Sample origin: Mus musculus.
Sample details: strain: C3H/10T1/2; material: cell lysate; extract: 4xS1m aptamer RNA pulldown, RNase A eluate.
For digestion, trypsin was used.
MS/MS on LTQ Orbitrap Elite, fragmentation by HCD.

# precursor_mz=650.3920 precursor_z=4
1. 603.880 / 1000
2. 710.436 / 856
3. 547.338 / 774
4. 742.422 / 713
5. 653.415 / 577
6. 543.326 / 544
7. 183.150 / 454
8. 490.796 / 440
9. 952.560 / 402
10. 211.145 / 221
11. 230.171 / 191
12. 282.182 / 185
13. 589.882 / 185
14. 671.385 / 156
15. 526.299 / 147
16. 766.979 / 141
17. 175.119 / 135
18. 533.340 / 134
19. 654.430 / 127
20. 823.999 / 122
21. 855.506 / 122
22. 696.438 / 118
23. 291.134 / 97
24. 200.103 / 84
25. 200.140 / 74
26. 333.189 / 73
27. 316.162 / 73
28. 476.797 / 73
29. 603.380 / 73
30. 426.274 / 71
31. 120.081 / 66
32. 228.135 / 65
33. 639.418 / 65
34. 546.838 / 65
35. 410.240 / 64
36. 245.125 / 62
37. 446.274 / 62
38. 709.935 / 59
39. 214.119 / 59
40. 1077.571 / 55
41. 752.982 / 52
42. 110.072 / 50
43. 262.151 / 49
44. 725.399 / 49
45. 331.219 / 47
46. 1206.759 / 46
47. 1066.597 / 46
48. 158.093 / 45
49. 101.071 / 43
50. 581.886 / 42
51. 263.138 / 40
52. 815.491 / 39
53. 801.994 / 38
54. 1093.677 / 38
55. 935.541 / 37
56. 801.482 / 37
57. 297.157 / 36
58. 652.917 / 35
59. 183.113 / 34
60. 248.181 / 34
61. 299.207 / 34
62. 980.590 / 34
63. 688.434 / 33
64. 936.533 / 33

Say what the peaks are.
175.119 is y1 +R; 262.151 is y2 +S; 333.189 is y3 +A; 446.274 is y4 +L; 543.326 is y5 +P; 671.385 is y6 +Q; 742.422 is y7 +A; 855.506 is y8 +I; 952.560 is y9 +P; 1066.597 is y10 +N; 331.219 is b1 +[TMT6plex]-T; 426.274 is b3++ +YK[TMT6plex]; 980.590 is b4 +E; 490.796 is b4++; 1093.677 is b5 +L; 547.338 is b5++; 1206.759 is b6 +L; 603.880 is b6++; 653.415 is b7++ +V; 710.436 is b8++ +N; 766.979 is b9++ +L; 823.999 is b10++ +N; 158.093 is y1-NH3; 245.125 is y2-NH3; 316.162 is y3-NH3; 526.299 is y5-NH3; 725.399 is y7-NH3; 935.541 is y9-NH3; 815.491 is b10-NH3++; 183.150 is internal-PI-CO; 200.103 is internal-AQ; 200.140 is internal-NL-CO; 211.145 is internal-PI; 214.119 is internal-VN; 228.135 is internal-NL; 282.182 is internal-PIA; 297.157 is internal-AQP; 410.240 is internal-PIAQ; 101.071 is immonium Q; 230.171 is intact tag

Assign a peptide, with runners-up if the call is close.
[TMT6plex]-TYK[TMT6plex]ELLVNLNPIAQPLASR
Match confidence: 0.99